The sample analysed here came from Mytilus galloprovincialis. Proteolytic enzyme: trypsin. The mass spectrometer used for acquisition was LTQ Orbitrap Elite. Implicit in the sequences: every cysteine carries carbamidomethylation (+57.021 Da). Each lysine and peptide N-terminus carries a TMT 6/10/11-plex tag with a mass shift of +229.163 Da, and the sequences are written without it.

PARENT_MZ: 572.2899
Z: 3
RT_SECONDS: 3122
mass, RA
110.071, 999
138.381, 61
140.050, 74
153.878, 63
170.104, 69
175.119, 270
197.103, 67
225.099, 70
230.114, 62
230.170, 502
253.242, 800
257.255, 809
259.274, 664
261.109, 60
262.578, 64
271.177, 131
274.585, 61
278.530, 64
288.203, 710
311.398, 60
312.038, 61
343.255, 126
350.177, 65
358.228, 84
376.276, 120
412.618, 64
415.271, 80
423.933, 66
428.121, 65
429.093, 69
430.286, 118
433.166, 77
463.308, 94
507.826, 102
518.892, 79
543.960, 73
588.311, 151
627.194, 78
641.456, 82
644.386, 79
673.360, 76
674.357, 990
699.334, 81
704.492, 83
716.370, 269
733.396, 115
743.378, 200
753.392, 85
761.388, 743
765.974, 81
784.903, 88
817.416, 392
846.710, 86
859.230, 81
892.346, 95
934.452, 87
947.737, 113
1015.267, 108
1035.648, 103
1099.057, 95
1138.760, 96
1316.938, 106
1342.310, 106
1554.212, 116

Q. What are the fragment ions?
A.
y_1 175.119
y_2 288.203
y_5 588.311
y_6 716.370
y_7 817.416
b_1 343.255
b_2 430.286
b_4 674.357
b_5 761.388
y_2-17 271.177
y_6-17^2 350.177
b_5-18 743.378
a_5 733.396
internal SH-28 197.103
internal SH 225.099
internal TQ 230.114
imm H 110.071
whole tag 230.170

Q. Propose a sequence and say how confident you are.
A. LSEDSHTQNADIR (very high)

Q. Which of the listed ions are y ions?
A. y1, y2, y5, y6 and y7.

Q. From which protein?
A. Nucleoprotein TPR (MGAL_10B042944, A0A8B6CXG1), residues 1030 to 1042.

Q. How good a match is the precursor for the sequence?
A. Since the calculated m/z is 572.2901, the error works out to -0.4 ppm.

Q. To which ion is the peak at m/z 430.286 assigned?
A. The identity of the m/z 430.286 peak is b_2: the first 2 residues (LS), charge 1+.